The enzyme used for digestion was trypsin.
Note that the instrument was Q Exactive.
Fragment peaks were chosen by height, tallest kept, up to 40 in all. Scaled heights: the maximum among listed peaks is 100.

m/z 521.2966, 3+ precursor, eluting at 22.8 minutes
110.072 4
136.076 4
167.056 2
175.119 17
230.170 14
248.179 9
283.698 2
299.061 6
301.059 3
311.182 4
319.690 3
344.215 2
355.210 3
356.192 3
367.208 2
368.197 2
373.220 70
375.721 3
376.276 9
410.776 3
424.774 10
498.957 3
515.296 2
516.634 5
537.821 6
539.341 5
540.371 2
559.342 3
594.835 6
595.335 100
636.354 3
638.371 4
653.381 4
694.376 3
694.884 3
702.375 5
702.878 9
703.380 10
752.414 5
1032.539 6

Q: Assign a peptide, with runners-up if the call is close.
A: [TMT6plex]-NFK[TMT6plex]PEDPTR
ID confidence: secure, 99%
Close rivals: none

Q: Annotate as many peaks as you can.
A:
175.119	y1
230.170	tag ion
344.215	b1
355.210	y3-H2O
356.192	y3-NH3
373.220	y3
424.774	b3^2
515.296	p-H2O^3
537.821	b5^2
595.335	b6^2

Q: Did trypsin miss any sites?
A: None were missed.